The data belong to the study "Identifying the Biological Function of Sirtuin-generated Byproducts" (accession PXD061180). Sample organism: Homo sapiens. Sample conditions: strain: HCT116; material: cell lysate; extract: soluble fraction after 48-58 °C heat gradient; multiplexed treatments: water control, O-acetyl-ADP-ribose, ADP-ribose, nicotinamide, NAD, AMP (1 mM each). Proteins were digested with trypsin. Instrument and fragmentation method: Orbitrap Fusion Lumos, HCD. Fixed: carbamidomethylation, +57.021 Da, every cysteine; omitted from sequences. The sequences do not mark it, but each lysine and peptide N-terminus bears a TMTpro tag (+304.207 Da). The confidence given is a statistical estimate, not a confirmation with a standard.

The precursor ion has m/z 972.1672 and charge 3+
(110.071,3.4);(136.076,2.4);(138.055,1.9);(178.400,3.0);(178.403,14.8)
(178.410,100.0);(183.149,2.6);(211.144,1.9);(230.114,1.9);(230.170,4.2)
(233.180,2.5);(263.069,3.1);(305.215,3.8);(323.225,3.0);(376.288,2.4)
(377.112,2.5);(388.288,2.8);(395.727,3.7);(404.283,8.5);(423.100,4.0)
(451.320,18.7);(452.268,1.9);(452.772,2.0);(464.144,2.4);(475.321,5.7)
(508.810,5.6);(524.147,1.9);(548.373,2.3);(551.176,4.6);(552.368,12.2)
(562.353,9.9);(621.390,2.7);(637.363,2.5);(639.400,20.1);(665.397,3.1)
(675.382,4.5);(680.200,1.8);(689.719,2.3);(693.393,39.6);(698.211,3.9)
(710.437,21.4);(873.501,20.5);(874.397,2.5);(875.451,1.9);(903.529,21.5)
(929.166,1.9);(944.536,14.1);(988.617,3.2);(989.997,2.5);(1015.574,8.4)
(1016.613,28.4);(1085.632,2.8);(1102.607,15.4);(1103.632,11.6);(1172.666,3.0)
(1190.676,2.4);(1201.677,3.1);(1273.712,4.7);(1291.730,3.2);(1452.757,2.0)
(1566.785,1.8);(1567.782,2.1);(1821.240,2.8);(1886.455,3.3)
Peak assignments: y(1) +K at 451.320 | y(2) +T at 552.368 | y(3) +S at 639.400 | y(4) +A at 710.437 | y(5) +Y at 873.501 | y(6) +A at 944.536 | y(7) +A at 1015.574 | y(8) +S at 1102.607 | y(9) +V at 1201.677 | b(1) +V at 404.283 | b(2) +A at 475.321 | b(3) +S at 562.353 | b(4) +M at 693.393 | b(6) +PL at 903.529 | b(7) +I at 1016.613 | b(9) +SS at 1190.676 | b(10) +T at 1291.730 | b(12) +CD at 1566.785 | y(3)-H2O at 621.390 | b(4)-H2O at 675.382 | b(8)-H2O at 1085.632 | b(9)-H2O at 1172.666 | b(10)-H2O at 1273.712 | a(1) at 376.288 | a(4) at 665.397 | a(7) at 988.617 | internal-PL-CO at 183.149 | internal-PL at 211.144 | internal-SAA at 230.114 | internal-DM[Oxidation] at 263.069 | internal-TCD at 377.112 | internal-CDM[Oxidation] at 423.100 | internal-STCD at 464.144 | internal-TCDM[Oxidation] at 524.147 | Y immonium at 136.076 | cleaved tag at 305.215 | b(12) 13C at 1567.782
Best match: VASMPLISSTCDM[Oxidation]VSAAYASTK
Confidence: very strong, 99%
PTMs: oxidation on M13
Precursor mass error: +0.5 ppm
Share of listed intensity explained: 61%
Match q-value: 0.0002
Protein match: Perilipin-3 (PLIN3, O60664)
Protein positions: 29-50
Protein's organism: Homo sapiens
Observed mass: 2913.480 Da
Order not shown by the fragments: P5-L6, C11-D12